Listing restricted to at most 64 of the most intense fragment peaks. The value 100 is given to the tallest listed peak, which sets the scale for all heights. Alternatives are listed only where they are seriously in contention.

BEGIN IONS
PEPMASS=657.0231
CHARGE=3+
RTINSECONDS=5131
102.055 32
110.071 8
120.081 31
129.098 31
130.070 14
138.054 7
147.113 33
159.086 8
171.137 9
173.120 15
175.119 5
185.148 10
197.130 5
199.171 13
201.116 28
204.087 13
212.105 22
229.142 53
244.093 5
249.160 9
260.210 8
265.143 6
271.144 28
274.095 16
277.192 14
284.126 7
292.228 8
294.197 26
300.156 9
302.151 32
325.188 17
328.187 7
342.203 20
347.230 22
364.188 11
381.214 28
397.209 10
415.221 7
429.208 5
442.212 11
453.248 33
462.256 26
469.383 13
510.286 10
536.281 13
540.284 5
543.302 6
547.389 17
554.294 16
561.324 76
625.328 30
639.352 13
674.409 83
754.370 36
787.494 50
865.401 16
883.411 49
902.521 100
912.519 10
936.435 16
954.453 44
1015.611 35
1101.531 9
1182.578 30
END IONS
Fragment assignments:
  147.113 y1
  347.230 y3
  462.256 y4
  561.324 y5
  674.409 y6
  787.494 y7
  902.521 y8
  1015.611 y9
  212.105 b2
  325.188 b3
  453.248 b4
  554.294 b5
  625.328 b6
  754.370 b7
  883.411 b8
  954.453 b9
  1182.578 b11
  536.281 b5-H2O
  865.401 b8-H2O
  936.435 b9-H2O
  300.156 int(ALD)
  328.187 int(IVD)
  342.203 int(LDL)
  415.221 int(IVDS)
  102.055 imm. E
Proposed sequence: PNIQTAEEALDLIVDSIK
Conf.: 0.99
PTMs: none; Chemical formula: C86H145N21O31; Calculated mass: 1968.0415 Da; Precursor mass error: +3.0 ppm; Share of listed intensity explained: 60%; Cleavages seen: 15 of 17; Precursor neutral mass: 1968.047 Da

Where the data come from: enzyme=trypsin.